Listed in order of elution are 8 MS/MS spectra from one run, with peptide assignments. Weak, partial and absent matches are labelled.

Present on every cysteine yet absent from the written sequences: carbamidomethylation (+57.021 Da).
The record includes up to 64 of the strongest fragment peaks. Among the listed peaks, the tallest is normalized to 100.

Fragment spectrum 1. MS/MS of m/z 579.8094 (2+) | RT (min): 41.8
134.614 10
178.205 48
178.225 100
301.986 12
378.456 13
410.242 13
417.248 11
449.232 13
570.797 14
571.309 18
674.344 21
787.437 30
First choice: EK[GG]LQEELR (confidence 0.90)
Calculated monoisotopic mass: 1157.6041 Da
Organism: Homo sapiens
Order not shown by the fragments: E1-K2, Q4-E5, E6-R8
Marked peaks:
134.614 10 none
178.205 48 none
178.225 100 none
301.986 12 none
378.456 13 none
410.242 13 none
417.248 11 y3
449.232 13 none
570.797 14 prec-H2O^2+
571.309 18 none
674.344 21 y5
787.437 30 y6

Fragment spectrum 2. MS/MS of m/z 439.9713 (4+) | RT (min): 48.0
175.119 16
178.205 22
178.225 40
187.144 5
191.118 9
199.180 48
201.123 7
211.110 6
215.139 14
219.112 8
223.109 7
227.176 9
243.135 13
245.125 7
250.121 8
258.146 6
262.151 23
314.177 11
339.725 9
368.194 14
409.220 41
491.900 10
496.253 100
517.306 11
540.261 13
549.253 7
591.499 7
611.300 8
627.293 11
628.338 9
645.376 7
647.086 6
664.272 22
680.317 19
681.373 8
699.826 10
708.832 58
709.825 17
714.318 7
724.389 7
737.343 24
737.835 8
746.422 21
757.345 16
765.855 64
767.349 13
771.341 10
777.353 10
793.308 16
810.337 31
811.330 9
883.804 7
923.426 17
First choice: IINYRDDEK[GG]SFSR (confidence 0.99)
Calculated monoisotopic mass: 1755.8540 Da
Organism: Homo sapiens
Order not shown by the fragments: D6-K9
Marked peaks:
175.119 16 y1
178.205 22 none
178.225 40 none
187.144 5 none
191.118 9 none
199.180 48 a2
201.123 7 none
211.110 6 none
215.139 14 none
219.112 8 none
223.109 7 none
227.176 9 b2
243.135 13 none
245.125 7 y2-NH3
250.121 8 none
258.146 6 none
262.151 23 y2
314.177 11 none
339.725 9 none
368.194 14 none
409.220 41 y3
491.900 10 none
496.253 100 y4
517.306 11 none
540.261 13 none
549.253 7 y8^2+
591.499 7 none
611.300 8 none
627.293 11 y9^2+
628.338 9 none
645.376 7 none
647.086 6 none
664.272 22 none
680.317 19 none
681.373 8 none
699.826 10 y10-H2O^2+
708.832 58 y10^2+
709.825 17 none
714.318 7 none
724.389 7 none
737.343 24 none
737.835 8 none
746.422 21 none
757.345 16 y11-NH3^2+
765.855 64 y11^2+
767.349 13 none
771.341 10 none
777.353 10 none
793.308 16 none
810.337 31 none
811.330 9 none
883.804 7 none
923.426 17 none

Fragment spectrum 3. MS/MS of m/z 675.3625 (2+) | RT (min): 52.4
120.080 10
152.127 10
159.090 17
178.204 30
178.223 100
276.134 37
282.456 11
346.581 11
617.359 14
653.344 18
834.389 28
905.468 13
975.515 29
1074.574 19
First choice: FQVATDALK[GG]SR (confidence 0.60)
Marked peaks:
120.080 10 F immonium
152.127 10 none
159.090 17 none
178.204 30 none
178.223 100 none
276.134 37 b2
282.456 11 none
346.581 11 none
617.359 14 none
653.344 18 none
834.389 28 none
905.468 13 none
975.515 29 y8
1074.574 19 y9

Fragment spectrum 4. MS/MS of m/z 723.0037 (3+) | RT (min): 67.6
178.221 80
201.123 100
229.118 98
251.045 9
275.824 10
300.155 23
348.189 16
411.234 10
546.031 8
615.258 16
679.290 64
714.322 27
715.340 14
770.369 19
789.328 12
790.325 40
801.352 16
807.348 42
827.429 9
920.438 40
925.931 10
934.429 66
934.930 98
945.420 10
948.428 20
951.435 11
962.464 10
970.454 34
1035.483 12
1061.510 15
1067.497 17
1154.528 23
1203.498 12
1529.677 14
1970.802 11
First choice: DLAPK[GG]CDVSFLQSEDGSGK (confidence 0.90)
Calculated monoisotopic mass: 2165.9899 Da
Organism: Homo sapiens
Order not shown by the fragments: D1-L2, P4-V8, S13-D15, G16-K19
Marked peaks:
178.221 80 none
201.123 100 a2
229.118 98 b2
251.045 9 none
275.824 10 none
300.155 23 b3
348.189 16 y4
411.234 10 internal APK[GG]
546.031 8 none
615.258 16 internal PK[GG]CD
679.290 64 y7
714.322 27 internal PK[GG]CDV
715.340 14 none
770.369 19 none
789.328 12 y8-H2O
790.325 40 y8-NH3
801.352 16 internal PK[GG]CDVS
807.348 42 y8
827.429 9 none
920.438 40 y9
925.931 10 none
934.429 66 y16^2+
934.930 98 y16^2+ iso1
945.420 10 none
948.428 20 none
951.435 11 none
962.464 10 none
970.454 34 none
1035.483 12 none
1061.510 15 none
1067.497 17 y10
1154.528 23 y11
1203.498 12 none
1529.677 14 none
1970.802 11 none

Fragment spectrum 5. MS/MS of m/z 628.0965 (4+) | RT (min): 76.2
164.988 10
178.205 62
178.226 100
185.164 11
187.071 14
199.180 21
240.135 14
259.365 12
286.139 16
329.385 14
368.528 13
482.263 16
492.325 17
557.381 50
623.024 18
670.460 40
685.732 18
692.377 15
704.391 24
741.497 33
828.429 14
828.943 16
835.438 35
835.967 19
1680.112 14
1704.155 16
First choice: EGVLTGSPEQKEEAAK[GG]ALGLVIR (confidence 0.80) or EGVLTGSPEQK[GG]EEAAKALGLVIR (confidence 0.10)
The peaks do not settle the modification site.
Organism: Homo sapiens
Marked peaks for the leading candidate:
164.988 10 none
178.205 62 none
178.226 100 none
185.164 11 none
187.071 14 b2
199.180 21 none
240.135 14 none
259.365 12 none
286.139 16 b3
329.385 14 none
368.528 13 none
482.263 16 b5-H2O
492.325 17 y8^2+
557.381 50 y5
623.024 18 none
670.460 40 y6
685.732 18 none
692.377 15 none
704.391 24 y19^3+
741.497 33 y7
828.429 14 none
828.943 16 none
835.438 35 none
835.967 19 none
1680.112 14 none
1704.155 16 none

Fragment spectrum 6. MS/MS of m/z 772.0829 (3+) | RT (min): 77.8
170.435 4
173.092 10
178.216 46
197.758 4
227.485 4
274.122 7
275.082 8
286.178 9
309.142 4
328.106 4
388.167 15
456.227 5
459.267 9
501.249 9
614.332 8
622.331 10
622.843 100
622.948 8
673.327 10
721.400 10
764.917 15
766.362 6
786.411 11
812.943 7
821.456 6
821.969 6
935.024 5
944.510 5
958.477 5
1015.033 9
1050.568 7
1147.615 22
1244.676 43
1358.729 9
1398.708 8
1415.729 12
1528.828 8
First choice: TAICNLILGNPPSK[GG]VYGNIR (confidence 0.99)
Calculated monoisotopic mass: 2313.2263 Da
Organism: Homo sapiens
Order not shown by the fragments: T1-A2, N5-L6, S13-K14, G17-R20
Marked peaks:
170.435 4 none
173.092 10 b2
178.216 46 none
197.758 4 none
227.485 4 none
274.122 7 internal IC
275.082 8 internal CN
286.178 9 b3
309.142 4 none
328.106 4 none
388.167 15 internal ICN
456.227 5 none
459.267 9 y4
501.249 9 internal ICNL
614.332 8 y10-NH3^2+
622.331 10 y5
622.843 100 y10^2+
622.948 8 none
673.327 10 b6
721.400 10 y6
764.917 15 y13^2+
766.362 6 none
786.411 11 b7
812.943 7 y14-NH3^2+
821.456 6 y14^2+
821.969 6 none
935.024 5 y16^2+
944.510 5 none
958.477 5 none
1015.033 9 y17^2+
1050.568 7 y8
1147.615 22 y9
1244.676 43 y10
1358.729 9 y11
1398.708 8 y12-NH3
1415.729 12 y12
1528.828 8 y13

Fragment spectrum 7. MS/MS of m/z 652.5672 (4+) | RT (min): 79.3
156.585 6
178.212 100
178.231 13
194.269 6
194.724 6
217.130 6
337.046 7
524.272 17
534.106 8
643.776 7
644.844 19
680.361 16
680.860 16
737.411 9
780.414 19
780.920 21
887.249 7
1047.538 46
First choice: EK[GG]EQCCVSLAAGLPHFSSGIFR (confidence 0.60)
Marked peaks:
156.585 6 none
178.212 100 none
178.231 13 none
194.269 6 none
194.724 6 none
217.130 6 none
337.046 7 none
524.272 17 y9^2+
534.106 8 none
643.776 7 none
644.844 19 y12^2+
680.361 16 y13^2+
680.860 16 y13^2+ iso1
737.411 9 none
780.414 19 y15^2+
780.920 21 y15^2+ iso1
887.249 7 none
1047.538 46 y9

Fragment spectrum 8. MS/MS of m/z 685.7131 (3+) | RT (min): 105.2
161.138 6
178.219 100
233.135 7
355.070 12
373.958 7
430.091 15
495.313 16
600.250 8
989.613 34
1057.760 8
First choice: MLM[Oxidation]M[Oxidation]MALLVPLVYTIKR (confidence 0.15) or MLM[Oxidation]MM[Oxidation]ALLVPLVYTIKR (confidence 0.10) or MLMM[Oxidation]M[Oxidation]ALLVPLVYTIKR (confidence 0.10) or M[Oxidation]LM[Oxidation]MMALLVPLVYTIKR (confidence 0.10)
The peaks do not settle the modification site.
Marked peaks for the leading candidate:
161.138 6 none
178.219 100 none
233.135 7 none
355.070 12 none
373.958 7 none
430.091 15 none
495.313 16 y8^2+
600.250 8 none
989.613 34 y8
1057.760 8 none

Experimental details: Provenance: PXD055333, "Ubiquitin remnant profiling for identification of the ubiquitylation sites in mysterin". The sample material stems from Homo sapiens. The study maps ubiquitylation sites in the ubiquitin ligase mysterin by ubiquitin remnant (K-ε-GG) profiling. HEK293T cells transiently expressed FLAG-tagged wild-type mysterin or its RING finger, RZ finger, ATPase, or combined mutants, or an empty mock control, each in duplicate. The sample: strain: HEK293T; material: cells; extract: K-ε-GG ubiquitin remnant peptide enrichment. The digest was prepared with trypsin. Instrument: Orbitrap Fusion Lumos, HCD.